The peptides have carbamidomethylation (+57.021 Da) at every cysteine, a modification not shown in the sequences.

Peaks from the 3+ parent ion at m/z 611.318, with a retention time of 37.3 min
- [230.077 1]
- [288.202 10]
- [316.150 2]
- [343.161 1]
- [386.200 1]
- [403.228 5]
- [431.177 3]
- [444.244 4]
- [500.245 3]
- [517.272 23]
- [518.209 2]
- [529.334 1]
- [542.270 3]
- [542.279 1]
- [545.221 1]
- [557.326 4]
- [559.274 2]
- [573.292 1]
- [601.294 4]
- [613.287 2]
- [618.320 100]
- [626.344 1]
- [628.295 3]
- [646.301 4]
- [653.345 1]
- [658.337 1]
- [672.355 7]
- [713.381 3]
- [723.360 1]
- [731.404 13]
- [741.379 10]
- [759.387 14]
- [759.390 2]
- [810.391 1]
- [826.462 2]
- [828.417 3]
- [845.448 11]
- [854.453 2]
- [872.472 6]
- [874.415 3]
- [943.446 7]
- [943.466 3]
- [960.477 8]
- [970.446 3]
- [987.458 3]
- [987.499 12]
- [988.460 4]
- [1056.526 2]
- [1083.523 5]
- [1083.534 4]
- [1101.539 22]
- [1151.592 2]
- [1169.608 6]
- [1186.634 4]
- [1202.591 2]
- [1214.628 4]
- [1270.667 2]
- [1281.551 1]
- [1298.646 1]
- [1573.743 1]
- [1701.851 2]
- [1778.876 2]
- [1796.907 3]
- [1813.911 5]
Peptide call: IKSDIDSLDNITNDLR
Confidence in the match: secure, 99%
PTMs: none
Matched intensity: 80%
Protein match: TonB-dependent receptor (CCNA_03248, A0A0H3CB68)
Protein positions: 409-424
Species: Caulobacter vibrioides
Observed mass: 1830.932 Da
Order not shown by the fragments: I1-D4, L15-R16
Fragment annotation:
618.320 y5
517.272 y4
1101.539 b10
759.387 b7
731.404 y6
987.499 b9
845.448 y7
288.202 y2
741.379 b7-H2O
960.477 y8
943.446 y8-NH3
672.355 b6
872.472 b8
403.228 y3
557.326 b5
1186.634 a11
601.294 y5-NH3
1214.628 b11
1083.534 b10-H2O
444.244 b4
828.417 y7-NH3
500.245 y4-NH3
542.270 b10-H2O++
431.177 internal SDID
316.150 internal SDI
1056.526 y9-NH3
854.453 b8-H2O
1298.646 b12-NH3
658.337 b12++
1573.743 y14-NH3
230.077 internal DN
343.161 internal LDN
529.334 a5
386.200 y3-NH3

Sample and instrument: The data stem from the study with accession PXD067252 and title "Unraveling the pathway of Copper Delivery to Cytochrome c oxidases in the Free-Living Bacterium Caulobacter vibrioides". The analysed material came from Caulobacter vibrioides NA1000. Conditions of this sample: strain: NA1000; material: whole cells. The peptides come from proteins digested with trypsin. Instrument used: timsTOF Pro.